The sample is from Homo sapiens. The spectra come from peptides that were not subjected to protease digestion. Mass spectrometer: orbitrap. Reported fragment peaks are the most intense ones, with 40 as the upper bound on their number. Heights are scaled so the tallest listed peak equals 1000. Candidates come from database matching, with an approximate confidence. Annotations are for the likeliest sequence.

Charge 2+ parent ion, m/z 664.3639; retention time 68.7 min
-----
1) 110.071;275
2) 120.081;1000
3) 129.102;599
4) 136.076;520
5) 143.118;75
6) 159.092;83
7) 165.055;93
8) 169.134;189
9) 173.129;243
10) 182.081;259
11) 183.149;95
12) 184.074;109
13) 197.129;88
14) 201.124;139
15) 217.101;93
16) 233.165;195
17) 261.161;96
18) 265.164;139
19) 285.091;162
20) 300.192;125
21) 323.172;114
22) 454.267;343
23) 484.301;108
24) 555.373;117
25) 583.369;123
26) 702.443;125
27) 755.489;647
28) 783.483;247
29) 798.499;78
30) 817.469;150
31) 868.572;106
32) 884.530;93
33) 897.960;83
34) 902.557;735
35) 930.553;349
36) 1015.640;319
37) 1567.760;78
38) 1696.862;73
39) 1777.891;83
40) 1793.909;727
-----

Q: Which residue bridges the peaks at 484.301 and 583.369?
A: With a residue mass of 99.068, valine (V) matches the gap of 99.068.

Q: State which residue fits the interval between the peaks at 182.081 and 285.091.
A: The spacing comes out at 103.010. That corresponds to cysteine (C), residue mass 103.009.

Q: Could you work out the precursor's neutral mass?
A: Neutral mass: 1326.713 Da; formula: (m/z − 1.00728) × 2.

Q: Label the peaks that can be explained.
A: imm. F = 120.081 | imm. Y = 136.076 | y1 = 182.081 | y2 = 285.091 | VSL internal = 300.192 | b4 = 484.301 | a5 = 555.373 | b5 = 583.369 | a7 = 755.489 | b7 = 783.483 | a8 = 902.557 | b8 = 930.553

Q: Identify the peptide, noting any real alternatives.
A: {"RQKAVSLFLCY": "99%"}

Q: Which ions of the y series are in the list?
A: y1 and y2.